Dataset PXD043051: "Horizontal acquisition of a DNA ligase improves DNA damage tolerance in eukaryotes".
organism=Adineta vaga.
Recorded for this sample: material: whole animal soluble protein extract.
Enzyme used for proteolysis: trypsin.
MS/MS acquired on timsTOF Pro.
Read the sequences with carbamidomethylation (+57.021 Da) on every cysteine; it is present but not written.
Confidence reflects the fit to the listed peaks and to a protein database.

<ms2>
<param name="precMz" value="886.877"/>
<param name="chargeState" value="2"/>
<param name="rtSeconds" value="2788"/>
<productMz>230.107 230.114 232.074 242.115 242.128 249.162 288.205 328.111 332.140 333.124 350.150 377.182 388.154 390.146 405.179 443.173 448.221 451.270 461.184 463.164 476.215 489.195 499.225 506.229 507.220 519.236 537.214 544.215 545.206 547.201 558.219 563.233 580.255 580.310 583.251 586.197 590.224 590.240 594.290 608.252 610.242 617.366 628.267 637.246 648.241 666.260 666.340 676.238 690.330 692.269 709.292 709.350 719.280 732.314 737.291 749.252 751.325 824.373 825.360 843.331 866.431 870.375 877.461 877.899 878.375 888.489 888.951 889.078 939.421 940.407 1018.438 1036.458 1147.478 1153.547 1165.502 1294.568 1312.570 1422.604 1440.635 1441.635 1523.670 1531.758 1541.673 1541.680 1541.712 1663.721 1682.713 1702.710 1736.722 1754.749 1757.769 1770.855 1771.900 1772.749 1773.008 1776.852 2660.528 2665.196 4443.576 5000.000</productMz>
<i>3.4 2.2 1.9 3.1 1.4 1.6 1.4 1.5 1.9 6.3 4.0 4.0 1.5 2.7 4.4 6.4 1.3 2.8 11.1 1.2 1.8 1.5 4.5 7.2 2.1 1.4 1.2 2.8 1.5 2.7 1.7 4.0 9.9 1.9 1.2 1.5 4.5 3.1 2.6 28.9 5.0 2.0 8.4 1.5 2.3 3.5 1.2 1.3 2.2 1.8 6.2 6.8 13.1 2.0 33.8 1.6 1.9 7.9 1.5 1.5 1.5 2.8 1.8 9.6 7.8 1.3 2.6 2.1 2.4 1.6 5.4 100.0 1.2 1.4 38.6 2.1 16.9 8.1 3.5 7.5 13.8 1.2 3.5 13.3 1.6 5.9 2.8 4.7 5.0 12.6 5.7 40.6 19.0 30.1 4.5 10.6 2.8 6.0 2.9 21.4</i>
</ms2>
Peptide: ACTQFEPDDEEYIR
Confidence in the match: secure, 99%
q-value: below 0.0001
Residues the ladder does not order: A1-C2, I13-R14
Matched peaks:
m/z 230.114: int TQ
m/z 232.074: b2
m/z 288.205: y2
m/z 328.111: int PDD
m/z 333.124: b3
m/z 377.182: int TQF
m/z 390.146: int CTQ
m/z 405.179: int QFE
m/z 443.173: b4-H2O
m/z 451.270: y3
m/z 461.184: b4
m/z 489.195: int FEPD
m/z 537.214: int CTQF
m/z 580.255: a5
m/z 580.310: y4
m/z 583.251: y9^2+
m/z 586.197: int PDDEE
m/z 590.240: b5-H2O
m/z 608.252: b5
m/z 709.350: y5
m/z 719.280: b6-H2O
m/z 737.291: b6
m/z 824.373: y6
m/z 878.375: precursor-NH3^2+
m/z 939.421: y7
m/z 1018.438: y8-H2O
m/z 1036.458: y8
m/z 1147.478: y9-H2O
m/z 1165.502: y9
m/z 1294.568: y10-H2O
m/z 1312.570: y10
m/z 1422.604: y11-H2O
m/z 1440.635: y11
m/z 1523.670: y12-H2O
m/z 1541.673: y12
m/z 1772.749: precursor